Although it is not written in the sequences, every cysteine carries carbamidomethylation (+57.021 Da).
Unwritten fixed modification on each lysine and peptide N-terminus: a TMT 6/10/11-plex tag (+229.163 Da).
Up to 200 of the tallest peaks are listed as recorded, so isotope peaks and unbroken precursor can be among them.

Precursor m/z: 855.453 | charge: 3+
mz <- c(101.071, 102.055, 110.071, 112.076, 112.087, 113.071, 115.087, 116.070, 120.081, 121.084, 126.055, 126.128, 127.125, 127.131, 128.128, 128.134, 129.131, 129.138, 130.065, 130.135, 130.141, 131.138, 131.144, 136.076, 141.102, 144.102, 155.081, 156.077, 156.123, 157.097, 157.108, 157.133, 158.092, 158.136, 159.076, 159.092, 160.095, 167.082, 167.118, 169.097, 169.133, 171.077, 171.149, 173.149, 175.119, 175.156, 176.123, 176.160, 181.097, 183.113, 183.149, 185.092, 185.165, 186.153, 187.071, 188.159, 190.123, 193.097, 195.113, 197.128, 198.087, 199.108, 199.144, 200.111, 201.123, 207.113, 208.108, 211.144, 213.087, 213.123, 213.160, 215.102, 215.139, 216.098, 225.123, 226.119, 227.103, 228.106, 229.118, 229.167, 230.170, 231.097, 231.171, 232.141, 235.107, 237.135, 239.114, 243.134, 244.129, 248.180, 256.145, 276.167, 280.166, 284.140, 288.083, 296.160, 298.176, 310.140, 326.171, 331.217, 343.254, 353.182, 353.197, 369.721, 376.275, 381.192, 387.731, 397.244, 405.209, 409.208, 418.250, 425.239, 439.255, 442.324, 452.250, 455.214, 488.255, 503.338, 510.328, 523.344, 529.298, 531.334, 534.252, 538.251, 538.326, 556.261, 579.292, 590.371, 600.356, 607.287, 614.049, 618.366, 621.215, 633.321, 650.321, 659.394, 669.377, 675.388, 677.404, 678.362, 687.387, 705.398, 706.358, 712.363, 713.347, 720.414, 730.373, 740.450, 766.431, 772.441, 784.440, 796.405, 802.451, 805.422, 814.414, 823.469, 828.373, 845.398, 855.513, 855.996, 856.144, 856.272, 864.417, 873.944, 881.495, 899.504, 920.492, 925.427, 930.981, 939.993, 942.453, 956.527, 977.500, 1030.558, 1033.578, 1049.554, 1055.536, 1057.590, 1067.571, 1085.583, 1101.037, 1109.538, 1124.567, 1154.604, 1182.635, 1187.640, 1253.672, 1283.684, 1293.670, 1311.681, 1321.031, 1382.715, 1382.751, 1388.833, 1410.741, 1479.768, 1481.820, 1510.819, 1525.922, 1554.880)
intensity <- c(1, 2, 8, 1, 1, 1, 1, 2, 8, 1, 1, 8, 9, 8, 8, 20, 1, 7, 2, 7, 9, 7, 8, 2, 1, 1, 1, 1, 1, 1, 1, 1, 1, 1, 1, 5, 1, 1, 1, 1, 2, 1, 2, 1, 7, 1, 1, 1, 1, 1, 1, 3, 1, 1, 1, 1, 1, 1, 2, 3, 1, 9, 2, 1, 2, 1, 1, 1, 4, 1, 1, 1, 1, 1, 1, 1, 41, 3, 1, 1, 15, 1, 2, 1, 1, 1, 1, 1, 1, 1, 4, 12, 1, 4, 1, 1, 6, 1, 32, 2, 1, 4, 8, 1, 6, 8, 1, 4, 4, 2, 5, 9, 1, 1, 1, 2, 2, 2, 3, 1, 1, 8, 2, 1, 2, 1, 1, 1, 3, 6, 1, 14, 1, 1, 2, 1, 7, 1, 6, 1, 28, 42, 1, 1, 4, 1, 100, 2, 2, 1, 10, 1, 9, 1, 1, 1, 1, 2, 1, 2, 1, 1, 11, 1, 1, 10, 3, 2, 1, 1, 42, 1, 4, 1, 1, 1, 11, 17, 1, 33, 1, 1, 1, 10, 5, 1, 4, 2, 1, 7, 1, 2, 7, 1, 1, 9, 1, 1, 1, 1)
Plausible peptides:
#1 TSLSSPPWPEVVLPDPVEETR: 0.99
Chemical formula: C113[13C]4H183N26[15N]O37; Monoisotopic mass: 2563.3373 Da; Intensity explained: 82%; Bond coverage: 20 of 20; Organism: Homo sapiens; Measured neutral mass: 2563.337 Da; Residues whose order the peaks leave open: none
Assignments: imm(E) 102.055 | imm(R-NH3) 112.087 | reporter 126.128 | reporter 127.125 | reporter 127.131 | reporter 128.128 | reporter 128.134 | reporter 129.131 | reporter 129.138 | reporter 130.135 | reporter 130.141 | reporter 131.138 | reporter 131.144 | SP-CO internal 157.097 | y1-H2O 157.108 | y1-NH3 158.092 | imm(W) 159.092 | imm(W) iso1 160.095 | SP-H2O internal 167.082 | PP-CO internal 167.118 | PV-CO internal 169.133 | VV-CO internal 171.149 | y1 175.119 | y1 iso1 176.123 | SL-H2O internal 183.113 | LP-CO internal 183.149 | SP internal 185.092 | VL-CO internal 185.165 | PP internal 195.113 | PV internal 197.128 | PE-CO internal 199.108 | VV internal 199.144 | PE-CO internal iso1 200.111 | SL internal 201.123 | LP internal 211.144 | PD internal 213.087 | VL internal 213.160 | PE internal 227.103 | PE internal iso1 228.106 | EV internal 229.118 | cleaved tag 230.170 | ET internal 231.097 | cleaved tag iso1 231.171 | PW-CO internal 256.145 | y2 276.167 | PW internal 284.140 | PDP internal 310.140 | PEV internal 326.171 | b1 331.217 | PPW internal 381.192 | y3 405.209 | PDPV internal 409.208 | b2 418.250 | PEVV internal 425.239 | PVEE internal 455.214 | a3 503.338 | b3 531.334 | y4 534.252 | PDPVE internal 538.251 | PEVVL internal 538.326 | PVEET internal 556.261 | a4 590.371 | b4-H2O 600.356 | PPWPE internal 607.287 | b4 618.366 | y5 633.321 | a5 677.404 | b5-H2O 687.387 | b5 705.398 | PPWPEV internal 706.358 | y6-H2O 712.363 | y6-NH3 713.347 | y6 730.373 | b6-H2O 784.440 | b6 802.451 | y7-NH3 828.373 | y7 845.398 | b7-H2O 881.495 | b7 899.504 | y8-NH3 925.427 | y8 942.453 | y9 1055.536 | a8 1057.590 | b8-H2O 1067.571 | b8 1085.583 | y10 1154.604 | b9 1182.635 | y11 1253.672 | a10 1283.684 | b10-H2O 1293.670 | b10 1311.681 | y12 1382.715 | a11 1382.751 | b11 1410.741 | y13 1479.768

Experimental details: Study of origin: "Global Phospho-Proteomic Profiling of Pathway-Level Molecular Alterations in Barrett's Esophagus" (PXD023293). Species sampled: Homo sapiens. Recorded for this sample: material: esophageal biopsy; multiplexed: Barrett's esophagus, paired adjacent normal and non-Barrett's control biopsies. Digestion: trypsin. Data acquired on Q Exactive HF-X. Processing: isotope clusters collapsed and converted to charge 1; other peaks left as measured.